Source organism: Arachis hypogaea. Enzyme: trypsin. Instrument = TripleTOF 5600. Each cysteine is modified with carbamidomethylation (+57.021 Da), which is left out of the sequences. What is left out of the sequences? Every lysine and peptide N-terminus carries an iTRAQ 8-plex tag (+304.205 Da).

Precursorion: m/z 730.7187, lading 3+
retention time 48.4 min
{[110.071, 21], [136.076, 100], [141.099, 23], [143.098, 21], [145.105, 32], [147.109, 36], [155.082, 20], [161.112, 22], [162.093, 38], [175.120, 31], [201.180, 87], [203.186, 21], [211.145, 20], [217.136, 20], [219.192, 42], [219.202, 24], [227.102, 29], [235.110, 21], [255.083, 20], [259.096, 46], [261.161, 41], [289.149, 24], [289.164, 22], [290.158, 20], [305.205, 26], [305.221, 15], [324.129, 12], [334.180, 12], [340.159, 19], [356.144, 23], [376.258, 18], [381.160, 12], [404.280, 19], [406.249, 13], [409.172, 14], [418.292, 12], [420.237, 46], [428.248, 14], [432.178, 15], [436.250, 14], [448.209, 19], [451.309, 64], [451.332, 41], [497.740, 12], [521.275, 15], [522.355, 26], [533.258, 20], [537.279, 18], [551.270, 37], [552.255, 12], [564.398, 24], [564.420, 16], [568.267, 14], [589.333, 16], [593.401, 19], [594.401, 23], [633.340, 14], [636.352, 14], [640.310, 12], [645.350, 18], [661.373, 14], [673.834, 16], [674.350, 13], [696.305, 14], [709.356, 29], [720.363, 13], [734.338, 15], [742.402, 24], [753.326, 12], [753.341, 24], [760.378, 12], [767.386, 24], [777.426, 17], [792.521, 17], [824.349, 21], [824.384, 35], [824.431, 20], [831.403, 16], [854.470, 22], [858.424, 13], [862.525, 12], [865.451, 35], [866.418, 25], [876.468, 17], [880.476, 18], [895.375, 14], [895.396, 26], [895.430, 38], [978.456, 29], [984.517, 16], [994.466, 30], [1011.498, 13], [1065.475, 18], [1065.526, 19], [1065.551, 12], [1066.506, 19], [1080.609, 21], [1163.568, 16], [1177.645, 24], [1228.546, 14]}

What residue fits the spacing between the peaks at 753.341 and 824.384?
The peaks are 71.043 apart, matching alanine (A) with residue mass 71.037.

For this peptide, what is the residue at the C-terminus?
Lysine, i.e. K.

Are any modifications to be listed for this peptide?
Yes, report oxidation on M2.

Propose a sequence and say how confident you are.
{"DM(+15.99)EGAAVAYVADLLK": 0.99}

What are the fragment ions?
{"y2+": 564.398, "y4+": 792.521, "b1+": 420.237, "b3+": 696.305, "b4+": 753.341, "b5+": 824.384, "b6+": 895.430, "b7+": 994.466, "b8+": 1065.526, "b5-CH4SO+": 760.378, "Y immonium": 136.076}

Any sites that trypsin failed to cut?
The peptide contains none.

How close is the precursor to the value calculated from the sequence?
The expected m/z is 730.7361, making the error -23.7 ppm.

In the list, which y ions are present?
y2 and y4.